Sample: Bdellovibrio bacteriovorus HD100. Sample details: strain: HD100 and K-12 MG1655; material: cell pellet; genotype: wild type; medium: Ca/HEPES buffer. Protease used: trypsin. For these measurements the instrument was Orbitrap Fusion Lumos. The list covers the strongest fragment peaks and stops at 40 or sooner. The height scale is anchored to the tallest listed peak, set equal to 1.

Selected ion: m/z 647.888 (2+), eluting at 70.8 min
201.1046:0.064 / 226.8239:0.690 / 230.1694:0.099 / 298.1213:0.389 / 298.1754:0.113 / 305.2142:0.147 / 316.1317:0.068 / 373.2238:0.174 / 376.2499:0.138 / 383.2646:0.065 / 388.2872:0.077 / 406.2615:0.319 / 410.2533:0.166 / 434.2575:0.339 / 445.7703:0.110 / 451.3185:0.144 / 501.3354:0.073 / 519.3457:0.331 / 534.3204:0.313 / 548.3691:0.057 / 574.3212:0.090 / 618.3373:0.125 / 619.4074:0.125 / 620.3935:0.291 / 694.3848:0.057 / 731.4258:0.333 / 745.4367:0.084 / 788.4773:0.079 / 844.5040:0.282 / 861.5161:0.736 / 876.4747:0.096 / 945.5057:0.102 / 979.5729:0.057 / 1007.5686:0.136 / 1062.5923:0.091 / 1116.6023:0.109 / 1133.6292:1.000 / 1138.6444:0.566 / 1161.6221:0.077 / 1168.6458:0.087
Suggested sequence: (tmtpro)-EPSLIYLR - fairly confident
PTMs: a TMTpro tag on the N-terminus
Chemical formula: C54[13C]7H100N12[15N]2O16
Theoretical neutral mass: 1293.7617 Da
Share of listed intensity explained: 32%
Bonds covered: 5 of 7
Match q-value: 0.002
Protein: Putative membrane-bound mannosyltransferase (Bd1123, Q6MNV7)
Location: 475-482
Species: Bdellovibrio bacteriovorus
Order not fixed by the main ion series: P2-S3, L7-R8
Peak assignments: 298.1754 -> int PSL | 305.2142 -> tag ion | 406.2615 -> a1 | 434.2575 -> b1 | 574.3212 -> int PSLIY | 618.3373 -> b3 | 731.4258 -> b4 | 844.5040 -> b5 | 861.5161 -> y7 | 979.5729 -> a6 | 1007.5686 -> b6